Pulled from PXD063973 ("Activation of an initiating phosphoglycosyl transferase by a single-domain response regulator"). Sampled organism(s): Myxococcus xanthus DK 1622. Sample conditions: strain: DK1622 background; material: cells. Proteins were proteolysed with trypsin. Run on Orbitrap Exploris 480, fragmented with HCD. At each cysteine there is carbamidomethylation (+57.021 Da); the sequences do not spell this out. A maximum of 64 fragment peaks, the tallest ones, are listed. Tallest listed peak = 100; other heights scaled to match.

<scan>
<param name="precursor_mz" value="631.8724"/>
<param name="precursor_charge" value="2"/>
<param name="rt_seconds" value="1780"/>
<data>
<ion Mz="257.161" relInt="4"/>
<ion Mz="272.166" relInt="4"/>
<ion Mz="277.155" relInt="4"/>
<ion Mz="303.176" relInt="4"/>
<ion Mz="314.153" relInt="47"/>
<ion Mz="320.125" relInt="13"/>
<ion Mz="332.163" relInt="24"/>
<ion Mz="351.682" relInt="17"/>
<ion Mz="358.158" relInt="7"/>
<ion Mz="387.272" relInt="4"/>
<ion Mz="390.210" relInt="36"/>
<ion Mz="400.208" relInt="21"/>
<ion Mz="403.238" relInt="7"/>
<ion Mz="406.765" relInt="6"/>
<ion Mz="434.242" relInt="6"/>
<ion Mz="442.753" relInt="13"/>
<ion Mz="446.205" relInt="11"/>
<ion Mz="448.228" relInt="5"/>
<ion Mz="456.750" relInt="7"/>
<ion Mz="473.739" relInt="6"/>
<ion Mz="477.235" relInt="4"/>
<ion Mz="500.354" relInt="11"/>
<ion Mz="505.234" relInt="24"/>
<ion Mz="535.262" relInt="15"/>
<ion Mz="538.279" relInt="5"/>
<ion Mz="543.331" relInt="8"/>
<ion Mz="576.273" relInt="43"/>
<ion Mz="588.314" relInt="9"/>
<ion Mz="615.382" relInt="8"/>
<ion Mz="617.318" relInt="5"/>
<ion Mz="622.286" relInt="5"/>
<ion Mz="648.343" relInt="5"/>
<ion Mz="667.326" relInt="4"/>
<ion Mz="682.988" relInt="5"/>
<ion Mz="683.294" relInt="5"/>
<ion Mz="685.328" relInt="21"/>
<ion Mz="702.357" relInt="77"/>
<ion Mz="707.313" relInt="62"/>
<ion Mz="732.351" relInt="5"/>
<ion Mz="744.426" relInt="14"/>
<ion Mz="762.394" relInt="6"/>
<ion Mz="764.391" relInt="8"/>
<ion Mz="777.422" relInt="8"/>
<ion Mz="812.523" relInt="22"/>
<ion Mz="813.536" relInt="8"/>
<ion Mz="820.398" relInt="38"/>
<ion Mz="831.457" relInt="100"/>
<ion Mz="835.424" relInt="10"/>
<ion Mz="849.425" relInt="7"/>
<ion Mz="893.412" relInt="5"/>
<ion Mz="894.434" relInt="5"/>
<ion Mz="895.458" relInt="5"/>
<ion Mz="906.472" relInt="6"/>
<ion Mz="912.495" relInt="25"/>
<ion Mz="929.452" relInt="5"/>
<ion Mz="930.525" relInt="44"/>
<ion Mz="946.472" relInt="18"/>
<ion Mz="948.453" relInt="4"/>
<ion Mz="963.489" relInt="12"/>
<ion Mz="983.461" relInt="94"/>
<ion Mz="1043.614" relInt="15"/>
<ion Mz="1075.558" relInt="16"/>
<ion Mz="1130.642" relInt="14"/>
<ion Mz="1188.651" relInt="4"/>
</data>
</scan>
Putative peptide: YSSLPIIAVTAK
Posterior probability: 0.60
Alternatives: anything else - 0.40
Neutral mass: 1261.730 Da
Peak identities: 320.125 is b3-H2O; 406.765 is y8(2+); 812.523 is y8